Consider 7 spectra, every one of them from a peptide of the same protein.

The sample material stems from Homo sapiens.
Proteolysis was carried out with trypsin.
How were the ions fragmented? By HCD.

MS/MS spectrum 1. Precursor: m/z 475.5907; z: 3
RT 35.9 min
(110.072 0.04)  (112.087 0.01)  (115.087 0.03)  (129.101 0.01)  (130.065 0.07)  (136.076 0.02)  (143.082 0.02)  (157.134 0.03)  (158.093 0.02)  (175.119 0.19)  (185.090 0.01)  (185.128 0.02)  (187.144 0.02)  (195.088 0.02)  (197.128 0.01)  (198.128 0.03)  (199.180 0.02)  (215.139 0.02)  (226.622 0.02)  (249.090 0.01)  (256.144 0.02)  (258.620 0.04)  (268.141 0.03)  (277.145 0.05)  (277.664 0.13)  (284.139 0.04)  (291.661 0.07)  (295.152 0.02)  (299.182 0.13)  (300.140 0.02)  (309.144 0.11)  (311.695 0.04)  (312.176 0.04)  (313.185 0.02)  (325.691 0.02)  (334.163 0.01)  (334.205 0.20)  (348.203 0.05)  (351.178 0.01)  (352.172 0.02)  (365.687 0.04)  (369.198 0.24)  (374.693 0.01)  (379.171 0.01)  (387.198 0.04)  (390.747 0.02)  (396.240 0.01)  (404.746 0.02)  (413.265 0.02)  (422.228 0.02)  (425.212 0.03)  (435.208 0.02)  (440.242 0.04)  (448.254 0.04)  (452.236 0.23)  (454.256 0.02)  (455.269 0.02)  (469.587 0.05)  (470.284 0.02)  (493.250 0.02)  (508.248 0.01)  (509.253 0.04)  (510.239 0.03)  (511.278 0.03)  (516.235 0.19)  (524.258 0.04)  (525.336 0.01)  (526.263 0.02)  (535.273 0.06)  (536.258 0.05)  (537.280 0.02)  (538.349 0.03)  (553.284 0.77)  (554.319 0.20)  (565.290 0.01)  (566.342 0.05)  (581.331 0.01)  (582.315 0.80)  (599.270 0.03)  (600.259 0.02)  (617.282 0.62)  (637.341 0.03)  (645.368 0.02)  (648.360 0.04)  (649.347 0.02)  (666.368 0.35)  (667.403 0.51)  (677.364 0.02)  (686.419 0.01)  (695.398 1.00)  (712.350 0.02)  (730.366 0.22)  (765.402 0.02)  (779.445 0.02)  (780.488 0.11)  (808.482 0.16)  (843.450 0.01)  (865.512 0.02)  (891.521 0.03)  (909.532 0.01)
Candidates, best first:
1) AARPWIITM(+15.99)GHR: 99%
Annotation: b6 = 695.398, b5 = 582.315, y5-CH4SO = 553.284, y5 = 617.282, a6 = 667.403, y6-CH4SO = 666.368, y3 = 369.198, y4-CH4SO = 452.236, y6 = 730.366, a5 = 554.319, y4 = 516.235, y1 = 175.119, b7 = 808.482, b3 = 299.182, a7 = 780.488, y5^2 = 309.144, b5^2 = 291.661, parent-H2O^3 = 469.587, b6^2 = 348.203, y5-CH4SO^2 = 277.145, int. PW = 284.139, y6^2 = 365.687, immonium H = 110.072, int. RPW = 440.242, y2 = 312.176, y4^2 = 258.620, a2 = 115.087, b8-H2O = 891.521, int. ARPW = 511.278, y5-H2O = 599.270, y3-NH3 = 352.172, int. GH = 195.088, y11^2 = 677.364, y11-CH4SO^2 = 645.368, y4-CH4SO^2 = 226.622, int. IT = 215.139, y5-H2O^2 = 300.140, int. PW-CO = 256.144, y1-NH3 = 158.093, int. IT-CO = 187.144, parent-CH4SO^3 = 454.256, b8^2 = 455.269, y5-NH3 = 600.259, b7^2 = 404.746, y7^2 = 422.228, b2 = 143.082, y2-NH3 = 295.152, y6-H2O = 712.350, immonium R-NH3 = 112.087, b4 = 396.240, b8 = 909.532, int. IT-H2O = 197.128, y7 = 843.450, int. TM(+15.99) = 249.090, b5-NH3 = 565.290

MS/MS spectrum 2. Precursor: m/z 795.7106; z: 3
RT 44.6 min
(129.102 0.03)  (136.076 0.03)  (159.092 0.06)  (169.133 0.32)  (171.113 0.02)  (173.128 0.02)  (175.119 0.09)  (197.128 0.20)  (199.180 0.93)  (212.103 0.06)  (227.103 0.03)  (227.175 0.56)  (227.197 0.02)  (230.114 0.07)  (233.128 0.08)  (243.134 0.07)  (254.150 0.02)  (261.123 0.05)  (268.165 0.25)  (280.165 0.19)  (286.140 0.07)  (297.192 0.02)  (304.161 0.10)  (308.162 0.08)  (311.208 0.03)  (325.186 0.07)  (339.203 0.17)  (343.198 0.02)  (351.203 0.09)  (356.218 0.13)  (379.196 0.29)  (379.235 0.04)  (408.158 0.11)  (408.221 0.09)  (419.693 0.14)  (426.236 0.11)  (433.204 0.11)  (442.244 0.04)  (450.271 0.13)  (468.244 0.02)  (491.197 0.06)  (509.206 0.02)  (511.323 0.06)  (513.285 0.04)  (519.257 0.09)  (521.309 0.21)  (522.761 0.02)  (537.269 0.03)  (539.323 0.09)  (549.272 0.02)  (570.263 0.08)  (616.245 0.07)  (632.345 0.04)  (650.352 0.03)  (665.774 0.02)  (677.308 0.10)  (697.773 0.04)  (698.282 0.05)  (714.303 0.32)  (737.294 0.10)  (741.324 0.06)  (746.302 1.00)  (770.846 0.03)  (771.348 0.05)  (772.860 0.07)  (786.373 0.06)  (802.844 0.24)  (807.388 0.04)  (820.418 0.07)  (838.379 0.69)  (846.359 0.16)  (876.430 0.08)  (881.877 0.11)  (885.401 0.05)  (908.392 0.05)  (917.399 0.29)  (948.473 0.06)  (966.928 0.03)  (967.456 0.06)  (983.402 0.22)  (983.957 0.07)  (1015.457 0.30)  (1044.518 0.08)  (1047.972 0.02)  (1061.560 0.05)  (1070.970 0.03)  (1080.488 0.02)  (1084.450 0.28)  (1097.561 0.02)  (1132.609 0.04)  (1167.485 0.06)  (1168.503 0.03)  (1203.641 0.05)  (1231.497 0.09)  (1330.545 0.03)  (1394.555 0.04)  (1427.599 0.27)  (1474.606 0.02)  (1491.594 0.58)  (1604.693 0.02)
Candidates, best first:
1) LIEPVAASLPYMTC(+57.02)PGN(+0.98)HEER: 99%
Annotation: y12^2 = 746.302, a2 = 199.180, y12 = 1491.594, b2 = 227.175, int. PV-CO = 169.133, y18^2 = 1015.457, y16^2 = 917.399, int. PVA = 268.165, y13^2 = 802.844, int. PV = 197.128, int. PVAA = 339.203, y14^2 = 846.359, b3 = 356.218, int. PVAAS = 426.236, y15^2 = 881.877, y3 = 433.204, y12-H2O^2 = 737.294, y18^3 = 677.308, y2 = 304.161, y1 = 175.119, y4 = 570.263, int. PY-CO = 233.128, y10^2 = 616.245, int. AAS = 230.114, int. IE = 243.134, y8-H2O^2 = 491.197, int. AAS-H2O = 212.103, int. PY = 261.123, y16-H2O^2 = 908.392, y11^2 = 697.773, y11 = 1394.555, y17^2 = 966.928, immonium Y = 136.076, int. EP = 227.103, y19-H2O^2 = 1070.970, y13 = 1604.693, int. AASL = 343.198, int. VA = 171.113

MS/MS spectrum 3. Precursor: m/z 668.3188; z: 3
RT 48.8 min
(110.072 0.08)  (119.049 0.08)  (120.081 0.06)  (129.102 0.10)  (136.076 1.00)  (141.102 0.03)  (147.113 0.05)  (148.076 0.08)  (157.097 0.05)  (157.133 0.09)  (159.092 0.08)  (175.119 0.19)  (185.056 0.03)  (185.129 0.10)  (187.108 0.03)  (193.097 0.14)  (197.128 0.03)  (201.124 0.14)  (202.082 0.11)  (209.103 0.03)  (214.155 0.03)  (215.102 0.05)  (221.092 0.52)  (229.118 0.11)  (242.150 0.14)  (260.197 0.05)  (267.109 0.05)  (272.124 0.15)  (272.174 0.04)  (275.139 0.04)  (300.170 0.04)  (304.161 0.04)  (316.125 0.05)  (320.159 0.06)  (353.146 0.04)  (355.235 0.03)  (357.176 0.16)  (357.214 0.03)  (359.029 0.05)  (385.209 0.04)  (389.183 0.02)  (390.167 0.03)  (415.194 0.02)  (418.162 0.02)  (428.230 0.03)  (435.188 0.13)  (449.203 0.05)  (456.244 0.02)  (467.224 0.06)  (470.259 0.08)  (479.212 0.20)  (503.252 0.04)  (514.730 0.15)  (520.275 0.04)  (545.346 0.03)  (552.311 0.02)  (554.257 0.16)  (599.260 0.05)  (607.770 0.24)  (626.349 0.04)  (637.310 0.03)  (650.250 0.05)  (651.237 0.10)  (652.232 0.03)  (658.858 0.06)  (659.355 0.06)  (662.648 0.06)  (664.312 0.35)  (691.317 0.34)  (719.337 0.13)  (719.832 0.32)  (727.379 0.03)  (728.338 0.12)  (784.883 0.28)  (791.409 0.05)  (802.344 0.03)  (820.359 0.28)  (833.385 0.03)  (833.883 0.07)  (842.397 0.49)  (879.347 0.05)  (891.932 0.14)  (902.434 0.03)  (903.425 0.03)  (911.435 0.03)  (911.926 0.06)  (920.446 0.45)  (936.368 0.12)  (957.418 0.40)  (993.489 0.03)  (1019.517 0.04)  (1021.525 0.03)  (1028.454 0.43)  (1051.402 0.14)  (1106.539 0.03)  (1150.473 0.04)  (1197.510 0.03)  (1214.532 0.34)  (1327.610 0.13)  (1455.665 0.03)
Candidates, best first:
1) YGVDLQLWAHEHSYER: 99%
Annotation: immonium Y = 136.076, b2 = 221.092, y13^2 = 842.397, y15^2 = 920.446, y8 = 1028.454, y7 = 957.418, y10^2 = 664.312, y5 = 691.317, y9 = 1214.532, y11-NH3^2 = 719.832, y12^2 = 784.883, y6 = 820.359, y9^2 = 607.770, y7^2 = 479.212, y1 = 175.119, int. DLQ = 357.176, y4 = 554.257, y8^2 = 514.730, int. GVD = 272.124, int. LQ = 242.150, y14^2 = 891.932, int. DL-CO = 201.124, a2 = 193.097, b4 = 435.188, y11-H2O^2 = 719.337, y10 = 1327.610, y11^2 = 728.338, int. DL = 229.118, int. GV-CO = 129.102, int. DLQL = 470.259, immonium H = 110.072, immonium W = 159.092, y13-NH3^2 = 833.883, b3 = 320.159, parent-NH3^3 = 662.648, y3 = 467.224, y15-NH3^2 = 911.926, int. VD = 215.102, int. GV = 157.097, int. HE = 267.109, y9-NH3^2 = 599.260, int. GVDL = 385.209, int. LW = 300.170, y2 = 304.161, int. LW-CO = 272.174, int. LQL = 355.235, y15-H2O^2 = 911.435, y11 = 1455.665, int. AH = 209.103, y9-NH3 = 1197.510, int. VD-CO = 187.108, int. QLW = 428.230, y6-H2O = 802.344, int. LQ-CO = 214.155, y13-H2O^2 = 833.385, int. VDLQ = 456.244

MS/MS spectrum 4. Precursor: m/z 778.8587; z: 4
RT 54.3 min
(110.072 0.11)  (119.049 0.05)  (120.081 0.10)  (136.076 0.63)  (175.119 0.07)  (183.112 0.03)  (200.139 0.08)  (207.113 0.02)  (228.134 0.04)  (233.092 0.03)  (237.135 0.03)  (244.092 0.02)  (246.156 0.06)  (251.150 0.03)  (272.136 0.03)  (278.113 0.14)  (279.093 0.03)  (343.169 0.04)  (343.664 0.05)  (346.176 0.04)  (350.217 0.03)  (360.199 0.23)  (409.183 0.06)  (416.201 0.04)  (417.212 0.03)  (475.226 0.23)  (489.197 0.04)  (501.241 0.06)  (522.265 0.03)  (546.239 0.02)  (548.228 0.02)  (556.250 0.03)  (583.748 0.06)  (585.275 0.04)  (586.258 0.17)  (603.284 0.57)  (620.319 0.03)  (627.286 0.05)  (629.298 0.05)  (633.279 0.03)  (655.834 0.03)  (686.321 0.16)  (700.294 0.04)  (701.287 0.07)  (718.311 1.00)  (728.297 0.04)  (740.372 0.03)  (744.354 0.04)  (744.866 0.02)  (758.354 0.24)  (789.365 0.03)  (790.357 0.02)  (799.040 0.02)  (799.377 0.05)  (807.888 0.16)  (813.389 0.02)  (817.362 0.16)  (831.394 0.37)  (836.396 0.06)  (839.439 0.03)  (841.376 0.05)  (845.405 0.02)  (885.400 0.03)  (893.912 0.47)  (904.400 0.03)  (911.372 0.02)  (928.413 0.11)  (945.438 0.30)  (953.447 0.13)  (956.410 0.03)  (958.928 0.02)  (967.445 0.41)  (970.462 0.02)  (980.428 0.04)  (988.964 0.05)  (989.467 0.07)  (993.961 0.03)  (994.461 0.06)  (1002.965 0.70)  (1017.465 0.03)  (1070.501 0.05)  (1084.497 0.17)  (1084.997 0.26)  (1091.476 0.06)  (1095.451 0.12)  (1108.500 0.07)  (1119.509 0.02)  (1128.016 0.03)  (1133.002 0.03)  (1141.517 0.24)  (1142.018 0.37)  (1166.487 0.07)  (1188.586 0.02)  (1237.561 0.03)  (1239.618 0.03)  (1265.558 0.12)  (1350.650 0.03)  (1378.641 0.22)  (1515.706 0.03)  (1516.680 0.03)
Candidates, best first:
1) RDTQQGMYDAVLHVGDFAYNLDQDNAR: 99%
Annotation: y6 = 718.311, b18^2 = 1002.965, immonium Y = 136.076, y5 = 603.284, b16^2 = 893.912, b17^2 = 967.445, y7 = 831.394, b20^2 13C = 1142.018, y8 = 945.438, b19^2 13C = 1084.997, b20^2 = 1141.517, b13^2 = 758.354, y3 = 360.199, y4 = 475.226, b12 = 1378.641, y5-NH3 = 586.258, b19^2 = 1084.497, b7 = 817.362, b6 = 686.321, b14^2 = 807.888, int. YN = 278.113, b9 = 1095.451, b11 = 1265.558, y8-NH3 = 928.413, immonium H = 110.072, immonium F = 120.081, int. NL-CO = 200.139, y1 = 175.119, y6-NH3 = 701.287, b10 = 1166.487, y9 = 1108.500, y9-NH3 = 1091.476, b7^2 = 409.183, b4 = 501.241, y2 = 246.156, b10^2 = 583.748, b15^2 = 836.396, b18-H2O^2 13C = 994.461, b6^2 = 343.664, b21^3 13C = 799.377, b5 = 629.298, b8 = 980.428, int. NL = 228.134, y3-NH3 = 343.169, y5-H2O = 585.275, y6-H2O = 700.294, y7^2 = 416.201, a12 = 1350.650, b16-NH3^2 = 885.400, a11 = 1237.561, a7 = 789.365, b13 = 1515.706, int. VLH = 350.217, b20-NH3^2 = 1133.002, b18-H2O^2 = 993.961, int. LH = 251.150, int. HV = 237.135, b11^2 = 633.279, b2 = 272.136, y14-H2O^2 = 790.357, y9-NH3^2 = 546.239, b9^2 = 548.228, y7-H2O = 813.389, b17-NH3^2 = 958.928, int. DQ = 244.092, b21^3 = 799.040

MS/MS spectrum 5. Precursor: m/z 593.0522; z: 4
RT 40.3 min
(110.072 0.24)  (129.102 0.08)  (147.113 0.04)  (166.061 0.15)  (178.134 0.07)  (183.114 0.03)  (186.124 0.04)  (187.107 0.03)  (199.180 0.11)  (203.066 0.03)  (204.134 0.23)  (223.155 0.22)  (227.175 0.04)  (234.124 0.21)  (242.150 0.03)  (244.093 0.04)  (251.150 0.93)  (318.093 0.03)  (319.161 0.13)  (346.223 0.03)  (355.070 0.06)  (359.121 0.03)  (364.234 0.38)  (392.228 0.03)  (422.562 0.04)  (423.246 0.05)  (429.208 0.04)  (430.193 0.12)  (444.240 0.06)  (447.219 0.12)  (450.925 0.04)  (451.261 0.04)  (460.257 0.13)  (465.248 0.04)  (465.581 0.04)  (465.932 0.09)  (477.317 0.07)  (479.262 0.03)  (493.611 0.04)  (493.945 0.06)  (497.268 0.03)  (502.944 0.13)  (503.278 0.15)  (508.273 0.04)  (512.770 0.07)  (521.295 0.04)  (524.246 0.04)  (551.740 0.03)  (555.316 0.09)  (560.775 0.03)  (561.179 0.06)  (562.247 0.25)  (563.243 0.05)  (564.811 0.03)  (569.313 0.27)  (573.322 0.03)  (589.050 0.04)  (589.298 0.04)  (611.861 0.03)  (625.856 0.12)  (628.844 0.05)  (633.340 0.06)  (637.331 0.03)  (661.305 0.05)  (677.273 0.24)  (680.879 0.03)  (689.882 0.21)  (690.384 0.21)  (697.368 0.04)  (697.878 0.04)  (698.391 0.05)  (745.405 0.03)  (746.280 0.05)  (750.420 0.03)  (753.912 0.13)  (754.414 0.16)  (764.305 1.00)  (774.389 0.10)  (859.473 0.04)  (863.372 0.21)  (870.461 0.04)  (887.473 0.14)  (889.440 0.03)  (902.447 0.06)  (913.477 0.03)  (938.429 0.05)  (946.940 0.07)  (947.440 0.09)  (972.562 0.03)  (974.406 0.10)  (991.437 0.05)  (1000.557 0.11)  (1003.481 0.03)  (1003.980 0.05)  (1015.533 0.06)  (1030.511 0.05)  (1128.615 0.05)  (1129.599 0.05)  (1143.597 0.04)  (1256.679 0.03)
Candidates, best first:
1) LHILN(+0.98)GTHIHIQQVSDDQDGK: 99%
Annotation: y7 = 764.305, b2 = 251.150, b3 = 364.234, b10^2 = 569.313, y5 = 562.247, y6 = 677.273, immonium H = 110.072, y2 = 204.134, a2 = 223.155, y8 = 863.372, b12^2 13C = 690.384, b12^2 = 689.882, b13^2 13C = 754.414, b13^3 13C = 503.278, b8 = 887.473, b12^3 = 460.257, y3 = 319.161, b13^3 = 502.944, b13^2 = 753.912, y4 = 447.219, b11^2 = 625.856, y4-NH3 = 430.193, int. IL-CO = 199.180, b9 = 1000.557, y9-NH3 = 974.406, y17^2 13C = 947.440, y1-H2O = 129.102, y17^2 = 946.940, b4 = 477.317, b8^2 = 444.240, y17-NH3^2 = 938.429, y9 = 991.437, y18^2 13C = 1003.980, y4-H2O = 429.208, y2-H2O = 186.124, int. DQ = 244.093, a8 = 859.473, int. IL = 227.175, y1 = 147.113, b3-H2O = 346.223, int. SD = 203.066, b13-NH3^2 = 745.405, y10-NH3^2 = 551.740, b7 = 750.420, a9 = 972.562, y18^2 = 1003.481, y2-NH3 = 187.107, b12-H2O^2 = 680.879, int. SDD = 318.093, int. HILN(+0.98) = 479.262, int. DDQ = 359.121, int. IQ = 242.150

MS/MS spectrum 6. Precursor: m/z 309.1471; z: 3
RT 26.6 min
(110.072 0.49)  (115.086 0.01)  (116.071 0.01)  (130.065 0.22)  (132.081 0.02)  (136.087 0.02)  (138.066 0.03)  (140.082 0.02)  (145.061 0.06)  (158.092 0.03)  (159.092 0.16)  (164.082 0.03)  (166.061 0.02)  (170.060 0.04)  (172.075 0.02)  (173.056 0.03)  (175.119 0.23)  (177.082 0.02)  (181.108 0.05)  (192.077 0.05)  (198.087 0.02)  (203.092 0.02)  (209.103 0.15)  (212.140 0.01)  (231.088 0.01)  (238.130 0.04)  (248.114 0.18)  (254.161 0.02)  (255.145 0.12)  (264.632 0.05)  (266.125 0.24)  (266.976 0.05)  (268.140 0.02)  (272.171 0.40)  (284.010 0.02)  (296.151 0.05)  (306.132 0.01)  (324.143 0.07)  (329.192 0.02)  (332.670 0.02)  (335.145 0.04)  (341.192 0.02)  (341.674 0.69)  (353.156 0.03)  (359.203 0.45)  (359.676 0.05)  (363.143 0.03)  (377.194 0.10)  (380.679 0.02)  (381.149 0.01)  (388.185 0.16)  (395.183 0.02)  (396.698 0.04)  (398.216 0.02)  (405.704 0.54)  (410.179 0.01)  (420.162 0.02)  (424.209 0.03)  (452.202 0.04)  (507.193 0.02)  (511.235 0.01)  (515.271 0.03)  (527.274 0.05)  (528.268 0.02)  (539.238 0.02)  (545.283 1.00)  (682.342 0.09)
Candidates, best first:
1) N(+0.98)GAHWSPR: 99%
Annotation: y4 = 545.283, y5^2 = 341.674, y7^2 = 405.704, immonium H = 110.072, y3 = 359.203, y2 = 272.171, int. GAH = 266.125, y1 = 175.119, immonium W = 159.092, int. AH = 209.103, y2-NH3 = 255.145, y6^2 = 377.194, y5 = 682.342, int. HW = 324.143, a2 = 145.061, y4-H2O = 527.274, y4-NH3^2 = 264.632, int. AH-CO = 181.108, int. HW-CO = 296.151, int. GAHW = 452.202, y7-H2O^2 = 396.698, a4 = 353.156, b2 = 173.056, b4-H2O = 363.143, y1-NH3 = 158.092, int. AHW = 395.183, y5-H2O^2 = 332.670, y3-H2O = 341.192, y2-H2O = 254.161, b4 = 381.149

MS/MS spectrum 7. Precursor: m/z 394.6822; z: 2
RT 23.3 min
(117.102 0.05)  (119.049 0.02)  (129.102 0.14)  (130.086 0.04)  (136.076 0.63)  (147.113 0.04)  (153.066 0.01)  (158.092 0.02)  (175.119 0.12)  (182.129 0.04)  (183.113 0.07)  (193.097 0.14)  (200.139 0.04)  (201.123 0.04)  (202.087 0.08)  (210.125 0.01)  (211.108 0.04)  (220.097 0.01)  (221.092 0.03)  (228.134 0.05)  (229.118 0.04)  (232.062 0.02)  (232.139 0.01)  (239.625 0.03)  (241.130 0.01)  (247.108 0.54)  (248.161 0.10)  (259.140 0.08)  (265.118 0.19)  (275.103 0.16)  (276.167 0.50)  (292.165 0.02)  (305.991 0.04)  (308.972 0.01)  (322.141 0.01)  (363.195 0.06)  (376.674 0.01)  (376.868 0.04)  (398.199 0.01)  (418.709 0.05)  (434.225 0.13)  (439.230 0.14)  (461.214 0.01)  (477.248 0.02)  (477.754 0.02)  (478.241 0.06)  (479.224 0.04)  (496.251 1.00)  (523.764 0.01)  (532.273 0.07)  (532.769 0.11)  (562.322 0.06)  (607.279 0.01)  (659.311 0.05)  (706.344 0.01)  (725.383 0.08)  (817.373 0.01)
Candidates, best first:
1) EYGYTR: 99%
Annotation: y4 = 496.251, immonium Y = 136.076, y2 = 276.167, a2 = 265.118, b2-H2O = 275.103, y3 = 439.230, int. YG-CO = 193.097, y1 = 175.119, y2-NH3 = 259.140, y4-H2O = 478.241, y5 = 659.311, y4-NH3 = 479.224, int. YG = 221.092, y4-H2O^2 = 239.625, y1-NH3 = 158.092, a3 = 322.141

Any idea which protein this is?
Acid phosphatase type 7 (ACP7, Q6ZNF0).

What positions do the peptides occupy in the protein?
NGAHWSPR (128-135), RDTQQGMYDAVLHVGDFAYNLDQDNAR (155-181), LIEPVAASLPYMTCPGNHEER (189-209), AARPWIITMGHR (276-287), YGVDLQLWAHEHSYER (324-339), EYGYTR (394-399), LHILNGTHIHIQQVSDDQDGK (400-420).

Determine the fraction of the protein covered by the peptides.
111 of its 438 residues (25%).